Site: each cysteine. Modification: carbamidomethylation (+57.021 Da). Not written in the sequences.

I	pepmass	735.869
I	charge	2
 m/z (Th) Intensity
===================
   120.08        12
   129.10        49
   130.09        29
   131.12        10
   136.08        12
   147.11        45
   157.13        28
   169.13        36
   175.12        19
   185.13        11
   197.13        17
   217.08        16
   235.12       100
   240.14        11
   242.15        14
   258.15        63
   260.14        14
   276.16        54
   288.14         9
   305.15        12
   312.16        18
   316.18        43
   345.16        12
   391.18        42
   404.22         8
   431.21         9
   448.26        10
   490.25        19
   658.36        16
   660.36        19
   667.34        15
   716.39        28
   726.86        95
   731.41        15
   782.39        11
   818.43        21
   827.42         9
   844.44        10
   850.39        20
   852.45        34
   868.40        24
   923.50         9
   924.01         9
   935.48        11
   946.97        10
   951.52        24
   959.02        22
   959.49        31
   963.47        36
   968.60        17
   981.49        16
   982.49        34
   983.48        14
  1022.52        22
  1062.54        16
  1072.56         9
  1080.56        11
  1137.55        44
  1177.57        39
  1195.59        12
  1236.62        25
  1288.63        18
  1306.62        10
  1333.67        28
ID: HPVDGFSAGLVDEK
Assignment confidence: 99%
PTMs: none
Elemental formula: C65H99N17O22
Calculated mass: 1469.7151 Da
Matched intensity: 67%
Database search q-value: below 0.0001
Measured neutral mass: 1469.723 Da
Identified fragments:
* 147.11 = y1
* 276.16 = y2
* 391.18 = y3
* 490.25 = y4
* 660.36 = y6
* 818.43 = y8
* 1022.52 = y10
* 1137.55 = y11
* 1236.62 = y12
* 1333.67 = y13
* 667.34 = y13^2+
* 235.12 = b2
* 868.40 = b9
* 981.49 = b10
* 1080.56 = b11
* 1195.59 = b12
* 129.10 = y1-H2O
* 130.09 = y1-NH3
* 258.15 = y2-H2O
* 316.18 = b3-H2O
* 431.21 = b4-H2O
* 850.39 = b9-H2O
* 963.47 = b10-H2O
* 1062.54 = b11-H2O
* 1177.57 = b12-H2O
* 1306.62 = b13-H2O
* 726.86 = prec-H2O^2+
* 169.13 = int(PV-CO)
* 197.13 = int(PV)
* 242.15 = int(AGL)
* 312.16 = int(PVD)
* 120.08 = immonium F

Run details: The biological material was derived from Arabidopsis thaliana. Experimental condition: strain: Col-0; genotype: wild type; material: seedlings (cotyledons); treatment: lincomycin; time: 6 days after sowing; extract: soluble protein fraction. Protease for the digest: trypsin. Acquisition instrument: Q Exactive.